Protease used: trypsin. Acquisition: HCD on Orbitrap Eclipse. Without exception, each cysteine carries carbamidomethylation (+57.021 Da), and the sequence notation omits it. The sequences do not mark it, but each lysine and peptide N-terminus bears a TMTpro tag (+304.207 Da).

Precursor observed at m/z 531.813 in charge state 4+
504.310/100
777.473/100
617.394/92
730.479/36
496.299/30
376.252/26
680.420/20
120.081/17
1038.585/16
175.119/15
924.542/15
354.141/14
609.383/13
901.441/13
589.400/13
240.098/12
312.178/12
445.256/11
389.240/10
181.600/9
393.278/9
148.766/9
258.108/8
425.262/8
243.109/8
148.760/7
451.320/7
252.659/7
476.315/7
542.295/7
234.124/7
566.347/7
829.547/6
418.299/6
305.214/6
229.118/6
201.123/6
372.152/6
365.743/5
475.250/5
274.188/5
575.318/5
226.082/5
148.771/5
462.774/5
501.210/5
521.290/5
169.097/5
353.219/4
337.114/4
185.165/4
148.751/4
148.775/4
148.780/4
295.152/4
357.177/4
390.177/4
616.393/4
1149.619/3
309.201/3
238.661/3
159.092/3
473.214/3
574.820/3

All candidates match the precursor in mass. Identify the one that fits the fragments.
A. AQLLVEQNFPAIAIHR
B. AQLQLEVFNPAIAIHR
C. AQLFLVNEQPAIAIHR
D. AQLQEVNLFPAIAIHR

A, that is, AQLLVEQNFPAIAIHR. The b and y ion matches total 16 for A, 12 for B, 12 for C and 13 for D.

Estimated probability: 99%
Peak identities: 120.081 (Imm-F) | 169.097 (internal PA) | 175.119 (y1) | 201.123 (internal VE-CO) | 229.118 (internal VE) | 240.098 (internal EQ-H2O) | 243.109 (internal QN) | 258.108 (internal EQ) | 295.152 (y2-NH3) | 305.214 (tag ion) | 312.178 (y2) | 353.219 (internal PAIA) | 354.141 (internal EQN-H2O) | 357.177 (internal VEQ) | 372.152 (internal EQN) | 376.252 (b1) | 389.240 (y7++) | 390.177 (internal QNF) | 425.262 (y3) | 462.774 (y8++) | 476.315 (a2) | 496.299 (y4) | 504.310 (b2) | 575.318 (y10-NH3++) | 589.400 (a3) | 609.383 (y5) | 617.394 (b3) | 680.420 (y6) | 730.479 (b4) | 777.473 (y7) | 829.547 (b5) | 924.542 (y8) | 1038.585 (y9) | 1149.619 (y10-NH3)